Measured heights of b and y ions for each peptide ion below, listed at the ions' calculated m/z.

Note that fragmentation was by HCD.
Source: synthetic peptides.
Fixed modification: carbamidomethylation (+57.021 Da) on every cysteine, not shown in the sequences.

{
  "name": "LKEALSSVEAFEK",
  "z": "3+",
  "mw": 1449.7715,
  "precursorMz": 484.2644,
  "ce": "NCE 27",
  "data": [[147.113,8,"y1"],[242.186,4,"b2"],[276.155,10,"y2"],[278.179,3,"b5^2"],[321.695,2,"b6^2"],[361.690,10,"y6^2"],[371.229,1,"b3"],[405.206,4,"y7^2"],[423.224,15,"y3"],[442.266,8,"b4"],[448.722,1,"y8^2"],[479.266,1,"b9^2"],[494.261,44,"y4"],[555.350,12,"b5"],[605.304,15,"y11^2"],[623.304,100,"y5"],[642.382,9,"b6"],[669.351,7,"y12^2"],[722.372,27,"y6"],[729.414,25,"b7"],[809.404,19,"y7"],[828.483,6,"b8"],[896.436,11,"y8"],[957.525,1,"b9"]]
}

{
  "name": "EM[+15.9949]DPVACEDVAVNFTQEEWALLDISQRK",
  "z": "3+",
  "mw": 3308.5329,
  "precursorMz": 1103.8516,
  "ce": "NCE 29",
  "data": [[147.113,29,"y1"],[277.085,31,"b2"],[392.112,48,"b3"],[518.305,50,"y4"],[631.389,83,"y5"],[659.271,51,"b6"],[746.416,100,"y6"],[972.584,57,"y8"],[1039.039,40,"y17^2"],[1043.621,36,"y9"],[1074.558,52,"y18^2"],[1181.605,46,"y20^2"],[1229.700,48,"y10"],[1246.127,57,"y21^2"],[1326.142,66,"y22^2"],[1361.661,66,"y23^2"]]
}

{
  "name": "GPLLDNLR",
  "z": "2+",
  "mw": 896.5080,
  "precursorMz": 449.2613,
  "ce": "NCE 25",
  "data": [[155.081,62,"b2"],[175.119,6,"y1"],[268.166,37,"b3"],[381.250,8,"b4"],[402.246,11,"y3"],[420.751,29,"y7^2"],[517.273,68,"y4"],[630.357,100,"y5"],[743.441,57,"y6"]]
}

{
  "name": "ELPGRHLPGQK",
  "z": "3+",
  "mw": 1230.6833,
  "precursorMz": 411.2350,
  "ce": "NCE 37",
  "data": [[147.113,35,"y1"],[243.134,7,"b2"],[275.171,11,"y2"],[332.193,38,"y3"],[397.208,1,"b4"],[402.230,3,"b7^2"],[429.246,100,"y4"],[446.759,8,"y8^2"],[495.286,32,"y9^2"],[542.330,5,"y5"],[551.828,1,"y10^2"],[553.309,4,"b5"],[679.389,2,"y6"],[690.368,3,"b6"],[892.511,3,"y8"]]
}

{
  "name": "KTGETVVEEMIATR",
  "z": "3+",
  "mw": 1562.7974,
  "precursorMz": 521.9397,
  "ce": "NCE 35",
  "data": [[175.119,71,"y1"],[230.150,7,"b2"],[230.648,5,"y4^2"],[276.167,22,"y2"],[296.168,4,"y5^2"],[347.204,100,"y3"],[358.203,3,"b7^2"],[416.214,7,"b4"],[422.724,3,"b8^2"],[460.288,89,"y4"],[517.262,21,"b5"],[591.328,64,"y5"],[616.330,68,"b6"],[715.398,31,"b7"],[720.371,53,"y6"],[844.441,20,"b8"],[849.413,49,"y7"],[948.482,10,"y8"],[973.484,25,"b9"],[1104.524,11,"b10"]]
}

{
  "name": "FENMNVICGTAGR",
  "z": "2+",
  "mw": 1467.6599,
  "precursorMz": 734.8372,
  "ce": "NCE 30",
  "data": [[175.119,5,"y1"],[232.140,9,"y2"],[277.118,33,"b2"],[303.178,8,"y3"],[391.161,39,"b3"],[404.225,2,"y4"],[461.247,27,"y5"],[522.202,6,"b4"],[621.277,71,"y6"],[636.245,4,"b5"],[734.361,100,"y7"],[833.430,34,"y8"],[947.473,51,"y9"],[1078.513,23,"y10"],[1192.556,20,"y11"]]
}

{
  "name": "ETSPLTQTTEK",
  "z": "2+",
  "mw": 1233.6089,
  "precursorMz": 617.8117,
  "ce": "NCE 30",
  "data": [[147.113,27,"y1"],[231.098,10,"b2"],[459.251,100,"y8^2"],[478.251,15,"y4"],[502.767,24,"y9^2"],[606.309,21,"y5"],[707.357,62,"y6"],[820.441,26,"y7"],[917.494,69,"y8"],[1004.526,25,"y9"]]
}

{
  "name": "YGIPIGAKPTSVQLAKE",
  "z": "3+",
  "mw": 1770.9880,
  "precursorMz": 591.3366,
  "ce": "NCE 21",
  "data": [[148.060,1,"y1"],[221.092,8,"b2"],[276.155,1,"y2"],[294.671,1,"y5^2"],[334.176,15,"b3"],[344.205,1,"y6^2"],[347.193,1,"y3"],[387.721,1,"y7^2"],[400.737,1,"b8^2"],[431.229,1,"b4"],[460.277,1,"y4"],[486.772,1,"y9^2"],[544.313,1,"b5"],[550.819,1,"y10^2"],[586.338,1,"y11^2"],[588.335,1,"y5"],[592.837,1,"b12^2"],[601.334,1,"b6"],[614.848,5,"y12^2"],[656.867,1,"b13^2"],[687.404,1,"y6"],[713.409,1,"b14^2"],[719.917,100,"y14^2"],[748.927,1,"b15^2"],[774.436,1,"y7"],[776.459,1,"y15^2"],[800.466,1,"b8"],[804.970,3,"y16^2"],[812.975,1,"b16^2"],[875.483,1,"y8"],[972.536,1,"y9"],[1228.690,1,"y12"]]
}

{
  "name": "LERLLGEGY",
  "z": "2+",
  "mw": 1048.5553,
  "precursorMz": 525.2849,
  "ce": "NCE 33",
  "data": [[182.081,92,"y1"],[239.103,88,"y2"],[243.134,5,"b2"],[368.145,2,"y3"],[399.235,23,"b3"],[406.237,1,"b7^2"],[425.167,3,"y4"],[434.748,2,"b8^2"],[512.319,18,"b4"],[538.251,2,"y5"],[625.403,48,"b5"],[682.425,36,"b6"],[807.436,18,"y7"],[811.467,100,"b7"],[868.489,71,"b8"],[936.479,15,"y8"]]
}

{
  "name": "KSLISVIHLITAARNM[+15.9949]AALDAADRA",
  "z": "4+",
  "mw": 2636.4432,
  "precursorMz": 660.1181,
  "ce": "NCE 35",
  "data": [[181.095,4,"y3^2"],[216.134,14,"b2"],[246.156,45,"y2"],[329.218,9,"b3"],[361.183,5,"y3"],[432.220,11,"y4"],[439.777,100,"b8^2"],[442.302,5,"b4"],[496.319,37,"b9^2"],[503.257,65,"y5"],[552.861,5,"b10^2"],[618.284,16,"y6"],[628.403,25,"b6"],[632.995,42,"y18^3"],[636.368,6,"b18^3"],[670.690,7,"y19^3"],[681.333,7,"y13^2"],[716.852,23,"y14^2"],[731.368,16,"y7"],[732.723,18,"y21^3"],[741.487,52,"b7"],[767.376,97,"y15^2"],[770.418,26,"y22^3"],[802.405,14,"y8"],[808.113,17,"y23^3"],[823.918,100,"y16^2"],[837.123,26,"y24^3"],[873.442,7,"y9"],[878.546,16,"b8"],[880.460,69,"y17^2"],[948.989,36,"y18^2"],[1005.531,18,"y19^2"],[1055.065,5,"y20^2"],[1098.581,11,"y21^2"]]
}